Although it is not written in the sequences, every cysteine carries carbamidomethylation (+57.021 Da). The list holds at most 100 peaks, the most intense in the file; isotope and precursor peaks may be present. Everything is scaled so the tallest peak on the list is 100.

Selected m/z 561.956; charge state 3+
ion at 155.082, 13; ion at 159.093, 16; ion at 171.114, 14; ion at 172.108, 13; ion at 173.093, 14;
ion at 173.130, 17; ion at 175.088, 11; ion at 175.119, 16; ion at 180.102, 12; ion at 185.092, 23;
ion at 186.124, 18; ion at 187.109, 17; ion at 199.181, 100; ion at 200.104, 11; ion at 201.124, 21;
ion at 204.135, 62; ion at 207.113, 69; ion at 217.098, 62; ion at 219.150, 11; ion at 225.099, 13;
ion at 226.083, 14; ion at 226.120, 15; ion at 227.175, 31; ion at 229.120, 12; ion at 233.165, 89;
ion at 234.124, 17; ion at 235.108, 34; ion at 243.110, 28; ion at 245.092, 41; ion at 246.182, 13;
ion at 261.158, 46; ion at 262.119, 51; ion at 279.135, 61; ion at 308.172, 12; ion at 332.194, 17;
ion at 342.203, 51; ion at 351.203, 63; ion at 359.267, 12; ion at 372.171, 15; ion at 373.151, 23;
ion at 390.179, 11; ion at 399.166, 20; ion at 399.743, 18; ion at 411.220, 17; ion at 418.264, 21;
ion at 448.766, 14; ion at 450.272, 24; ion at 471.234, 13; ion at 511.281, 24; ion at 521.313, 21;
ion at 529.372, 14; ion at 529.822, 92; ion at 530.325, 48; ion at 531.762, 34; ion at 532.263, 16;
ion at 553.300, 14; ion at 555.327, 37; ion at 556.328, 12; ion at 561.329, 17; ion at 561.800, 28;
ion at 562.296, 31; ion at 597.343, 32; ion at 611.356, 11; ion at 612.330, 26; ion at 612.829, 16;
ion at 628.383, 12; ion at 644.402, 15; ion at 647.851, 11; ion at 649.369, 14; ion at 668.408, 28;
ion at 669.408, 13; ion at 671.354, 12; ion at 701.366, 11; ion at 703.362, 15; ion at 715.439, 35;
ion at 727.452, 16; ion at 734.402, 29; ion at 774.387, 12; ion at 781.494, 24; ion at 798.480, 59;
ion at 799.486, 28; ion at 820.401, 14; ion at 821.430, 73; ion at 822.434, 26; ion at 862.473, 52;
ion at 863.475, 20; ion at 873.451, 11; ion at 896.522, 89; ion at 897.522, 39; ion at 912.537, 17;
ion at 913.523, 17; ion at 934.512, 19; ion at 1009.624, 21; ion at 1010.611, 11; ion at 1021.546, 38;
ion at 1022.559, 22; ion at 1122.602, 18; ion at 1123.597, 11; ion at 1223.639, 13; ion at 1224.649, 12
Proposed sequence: FNQATTSISHFVFGK (99%)
Molecular formula: C78H114N20O22
Calculated monoisotopic mass: 1682.8417 Da
Share of listed intensity explained: 28%
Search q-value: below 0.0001
Observed mass: 1682.846 Da
Residues whose order the peaks leave open: F1-N2, G14-K15
Fragment matches: 821.430 [y7], 351.203 [y3], 204.135 [y2], 262.119 [b2], 245.092 [b2-NH3], 1021.546 [y9], 597.343 [y5], 734.402 [y6], 822.434 [y7 M+1], 612.330 [y11++], 511.281 [y9++], 450.272 [y4], 373.151 [b3-NH3], 934.512 [y8], 186.124 [y2-H2O], 1122.602 [y10], 411.220 [y7++], 187.109 [y2-NH3], 234.124 [a2], 612.829 [y11++ M+1], 703.362 [y13-NH3++], 372.171 [b3-H2O], 471.234 [internal SHFV], 1223.639 [y11], 1224.649 [y11 M+1], 390.179 [b3], 1123.597 [y10 M+1], 647.851 [y12++]
Probably co-isolated: LLDIIHGLTK (2+), giving 227.175 [b2], 342.203 [b3], 418.264 [y4], 555.327 [y5], 668.408 [y6], 781.494 [y7], 896.522 [y8]

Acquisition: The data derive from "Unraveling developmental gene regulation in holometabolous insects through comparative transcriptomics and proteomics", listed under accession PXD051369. Species: Bombyx mori. Recorded for this sample: material: whole animal; time: pupa, day 3 post-pupation; stage: pupa. Cleavage enzyme: trypsin. These are HCD spectra acquired on Orbitrap Exploris 480.